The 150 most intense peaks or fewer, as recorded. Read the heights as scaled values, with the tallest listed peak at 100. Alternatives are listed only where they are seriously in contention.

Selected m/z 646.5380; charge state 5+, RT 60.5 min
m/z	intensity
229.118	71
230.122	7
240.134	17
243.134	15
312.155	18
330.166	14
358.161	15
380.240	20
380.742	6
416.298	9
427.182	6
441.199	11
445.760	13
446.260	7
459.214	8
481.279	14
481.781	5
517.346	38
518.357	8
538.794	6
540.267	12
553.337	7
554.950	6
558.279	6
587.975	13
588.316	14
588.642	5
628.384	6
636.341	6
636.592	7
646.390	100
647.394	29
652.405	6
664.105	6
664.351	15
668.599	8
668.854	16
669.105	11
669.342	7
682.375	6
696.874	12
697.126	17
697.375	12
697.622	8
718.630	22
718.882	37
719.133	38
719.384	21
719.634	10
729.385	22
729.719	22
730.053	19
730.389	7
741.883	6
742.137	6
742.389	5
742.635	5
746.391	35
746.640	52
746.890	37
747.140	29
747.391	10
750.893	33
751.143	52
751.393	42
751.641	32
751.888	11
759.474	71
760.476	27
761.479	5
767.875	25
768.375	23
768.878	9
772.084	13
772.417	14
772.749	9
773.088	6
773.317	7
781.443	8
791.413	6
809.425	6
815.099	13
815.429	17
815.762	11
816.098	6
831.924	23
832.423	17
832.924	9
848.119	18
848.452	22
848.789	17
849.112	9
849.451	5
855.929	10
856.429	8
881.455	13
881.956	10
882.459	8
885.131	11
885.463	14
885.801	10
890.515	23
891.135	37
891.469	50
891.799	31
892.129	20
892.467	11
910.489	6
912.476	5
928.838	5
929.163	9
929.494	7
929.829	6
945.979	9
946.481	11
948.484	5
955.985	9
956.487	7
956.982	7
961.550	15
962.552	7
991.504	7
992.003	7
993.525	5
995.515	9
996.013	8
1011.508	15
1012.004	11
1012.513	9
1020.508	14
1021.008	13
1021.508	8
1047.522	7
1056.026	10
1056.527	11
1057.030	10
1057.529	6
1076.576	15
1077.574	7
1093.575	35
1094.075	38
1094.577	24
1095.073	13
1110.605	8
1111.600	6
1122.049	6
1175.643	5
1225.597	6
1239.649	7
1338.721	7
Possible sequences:
#1 DLESIEVEKPVVEVKDEDVDAMLETLRK: high
Modified residues: none
Theoretical neutral mass: 3227.6483 Da
Mass error: +1.6 ppm
Matched intensity: 52%
Bond coverage: 20 of 27
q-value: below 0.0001
Neutral mass: 3227.654 Da
Order not fixed by the main ion series: D1-L2, P10-V11, D16-D18, L23-E24, L26-K28
Fragment matches: y3+ (416.298) | y4+ (517.346) | y6+ (759.474) | y6++ (380.240) | y7+ (890.515) | y7++ (445.760) | y8+ (961.550) | y8++ (481.279) | y9+ (1076.576) | y9++ (538.794) | y10+ (1175.643) | y13++ (767.875) | y14++ (831.924) | y14+++ (554.950) | y15++ (881.455) | y15+++ (587.975) | y16++ (945.979) | y17++ (995.515) | y19++ (1093.575) | y19+++ (729.385) | y20+++ (772.084) | y21+++ (815.099) | y22+++ (848.119) | y23+++ (891.135) | y24+++ (928.838) | b2+ (229.118) | b3+ (358.161) | b5+ (558.279) | b11+ (1239.649) | b12+ (1338.721) | y5-H2O+ (628.384) | b4-H2O+ (427.182) | b5-H2O+ (540.267) | a3+ (330.166) | LE internal (243.134) | ESIE internal (459.214) | PVVEVK internal (652.405) | b2+ iso1 (230.122) | y6++ iso1 (380.742) | y7++ iso1 (446.260) | y8++ iso1 (481.781) | y4+ iso1 (518.357) | y15+++ iso1 (588.316) | y15+++ iso2 (588.642) | y19+++ iso1 (729.719) | y19+++ iso2 (730.053) | y19+++ iso3 (730.389) | y6+ iso1 (760.476) | y6+ iso2 (761.479) | y13++ iso1 (768.375) | y13++ iso2 (768.878) | y20+++ iso1 (772.417) | y20+++ iso2 (772.749) | y20+++ iso3 (773.088) | y21+++ iso1 (815.429) | y21+++ iso2 (815.762) | y21+++ iso3 (816.098) | y14++ iso1 (832.423) | y14++ iso2 (832.924) | y22+++ iso1 (848.452) | y22+++ iso2 (848.789) | y22+++ iso3 (849.112) | y15++ iso1 (881.956) | y15++ iso2 (882.459) | y23+++ iso1 (891.469) | y23+++ iso2 (891.799) | y23+++ iso3 (892.129) | y24+++ iso1 (929.163) | y24+++ iso2 (929.494) | y24+++ iso3 (929.829) | y16++ iso1 (946.481) | y8+ iso1 (962.552) | y17++ iso1 (996.013) | y9+ iso1 (1077.574) | y19++ iso1 (1094.075) | y19++ iso2 (1094.577) | y19++ iso3 (1095.073)

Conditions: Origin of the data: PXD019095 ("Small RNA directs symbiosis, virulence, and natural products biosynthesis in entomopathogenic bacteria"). Sample source (organism): Photorhabdus laumondii. Cell pellets lysed in deoxycholate buffer, reduced with TCEP, alkylated with chloroacetamide, trypsin digested, desalted on C18 spin columns; nanoLC C18 30 min gradient on Q Exactive Plus, label-free quantification. Proteolytic enzyme: trypsin.